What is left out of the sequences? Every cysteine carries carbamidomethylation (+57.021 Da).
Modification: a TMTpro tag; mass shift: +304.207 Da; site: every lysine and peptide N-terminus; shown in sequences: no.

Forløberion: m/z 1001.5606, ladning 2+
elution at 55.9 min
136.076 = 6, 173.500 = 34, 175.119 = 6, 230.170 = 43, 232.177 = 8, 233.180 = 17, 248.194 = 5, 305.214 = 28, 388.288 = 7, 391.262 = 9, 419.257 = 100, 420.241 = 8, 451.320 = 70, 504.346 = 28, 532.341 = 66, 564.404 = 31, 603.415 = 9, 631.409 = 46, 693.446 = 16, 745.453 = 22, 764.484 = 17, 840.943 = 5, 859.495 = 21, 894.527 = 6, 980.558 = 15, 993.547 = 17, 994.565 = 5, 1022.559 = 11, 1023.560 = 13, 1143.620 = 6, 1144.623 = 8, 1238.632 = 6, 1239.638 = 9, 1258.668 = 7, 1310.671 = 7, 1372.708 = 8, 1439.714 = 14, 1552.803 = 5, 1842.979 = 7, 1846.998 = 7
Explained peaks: 136.076 is Imm-Y, 305.214 is intact tag, 391.262 is a1, 419.257 is b1, 451.320 is y1, 504.346 is a2, 532.341 is b2, 564.404 is y2, 603.415 is a3, 631.409 is b3, 693.446 is y3, 745.453 is b4, 764.484 is y4, 859.495 is b5, 980.558 is y6, 994.565 is a6, 1022.559 is b6, 1023.560 is b6 iso1, 1143.620 is y7, 1144.623 is y7 iso1, 1238.632 is b8, 1239.638 is b8 iso1
Possible peptides:
1) NIVNNYSEAEIK (99%)
Mods: only the fixed ones
Elemental formula: C76[13C]14H146N18[15N]4O28
Monoisotopic mass: 2001.1028 Da
Error: +1.9 ppm
Backbone bonds with an ion: 10 of 11
Protein match: Epsin 2 (Epn2, F1LQ45)
Measured neutral mass: 2001.107 Da
Order taken from the database: S7-E8

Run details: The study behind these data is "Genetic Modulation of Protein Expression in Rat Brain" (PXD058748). Species of origin: Rattus norvegicus. Conditions of this sample: material: whole brain. Proteins were proteolysed with trypsin. Note that the data were acquired on Orbitrap Fusion with HCD fragmentation.